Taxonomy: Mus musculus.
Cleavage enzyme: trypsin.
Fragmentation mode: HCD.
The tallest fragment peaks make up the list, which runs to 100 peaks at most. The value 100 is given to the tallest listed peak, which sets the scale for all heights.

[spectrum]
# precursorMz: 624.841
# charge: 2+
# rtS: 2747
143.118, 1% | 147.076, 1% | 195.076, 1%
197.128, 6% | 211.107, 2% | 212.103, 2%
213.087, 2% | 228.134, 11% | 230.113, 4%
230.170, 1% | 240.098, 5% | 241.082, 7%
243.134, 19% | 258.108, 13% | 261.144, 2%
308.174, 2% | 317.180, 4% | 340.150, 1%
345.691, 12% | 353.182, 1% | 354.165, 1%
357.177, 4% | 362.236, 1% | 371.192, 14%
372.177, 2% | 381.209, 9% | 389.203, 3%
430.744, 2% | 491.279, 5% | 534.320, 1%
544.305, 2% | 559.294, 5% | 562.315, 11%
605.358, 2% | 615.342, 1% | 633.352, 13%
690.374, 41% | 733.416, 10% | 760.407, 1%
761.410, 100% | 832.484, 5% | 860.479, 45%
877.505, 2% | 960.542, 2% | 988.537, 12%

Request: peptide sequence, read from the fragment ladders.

The neutral mass is 1247.667 Da for the 2+ precursor at m/z 624.841.

b series | from N-terminus | start H+ (1.007):
b1 362.236: +361.229 = G with the terminal +304.21
b2 491.279: +129.043 = E
b3 562.315: +71.036 = A
b4 633.352: +71.037 = A
b5 690.374: +57.022 = G
b6 761.410: +71.036 = A
b7 860.479: +99.069 = V
b8 988.537: +128.058 = Q
Subtracting water and the last b ion from MH+: 242.13 = a gap that could be E + L/I

Combined: (tmtpro)-GEAAGAVQ<242.13>. These steps give only the mass of each gap.

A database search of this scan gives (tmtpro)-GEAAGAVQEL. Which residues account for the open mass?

242.13 Da is EL, whose residues add up to 242.127.
Whole peptide: calculated 1247.668 Da, measured 1247.667.

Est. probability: 99%
Fragment ions:
228.13	internal VQ
230.11	internal QE-CO
240.10	internal QE-H2O
243.13	y2-H2O
258.11	internal QE
261.14	y2
357.18	internal VQE
362.24	b1
371.19	y3-H2O
372.18	y3-NH3
389.20	y3
491.28	b2
534.32	a3
544.31	b3-H2O
562.32	b3
605.36	a4
615.34	b4-H2O
633.35	b4
690.37	b5
733.42	a6
761.41	b6
832.48	a7
860.48	b7
960.54	a8
988.54	b8